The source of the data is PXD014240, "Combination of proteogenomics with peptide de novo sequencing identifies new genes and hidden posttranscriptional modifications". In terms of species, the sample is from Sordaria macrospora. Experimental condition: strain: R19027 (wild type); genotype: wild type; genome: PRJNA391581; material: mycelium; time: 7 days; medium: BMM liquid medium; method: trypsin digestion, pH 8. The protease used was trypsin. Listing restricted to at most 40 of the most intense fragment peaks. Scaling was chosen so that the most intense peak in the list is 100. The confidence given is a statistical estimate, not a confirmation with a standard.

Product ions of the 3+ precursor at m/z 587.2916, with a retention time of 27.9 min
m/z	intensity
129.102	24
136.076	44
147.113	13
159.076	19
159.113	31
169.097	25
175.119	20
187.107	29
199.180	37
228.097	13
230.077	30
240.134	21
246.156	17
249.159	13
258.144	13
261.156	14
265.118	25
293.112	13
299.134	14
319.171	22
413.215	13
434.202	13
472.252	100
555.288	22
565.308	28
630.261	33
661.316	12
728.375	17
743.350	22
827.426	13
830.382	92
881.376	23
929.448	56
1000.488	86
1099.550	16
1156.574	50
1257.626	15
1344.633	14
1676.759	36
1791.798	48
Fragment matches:
mz,ion
147.113,y1
413.215,y3
630.261,y5
743.350,y6
830.382,y7
929.448,y8
1000.488,y9
1099.550,y10
1156.574,y11
1257.626,y12
187.107,b2
258.144,b3
661.316,b8
129.102,y1-H2O
169.097,b2-H2O
240.134,b3-H2O
159.113,a2
159.076,internal SA
Top hit: VSASASTGVAVSLGC[Carbamidomethyl]HEK 99%
PTMs: carbamidomethylation on C15; Theoretical neutral mass: 1758.8570 Da; Matched intensity: 50%; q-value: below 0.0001; Source protein: Gfo/Idh/MocA-like oxidoreductase N-terminal domain-containing protein (SMACR_06595, A0A8S8ZXE7); Organism: Sordaria macrospora; Observed mass: 1758.853 Da; Stretches of unproven order: V1-S2, S4-S6, G14-C15, H16-E17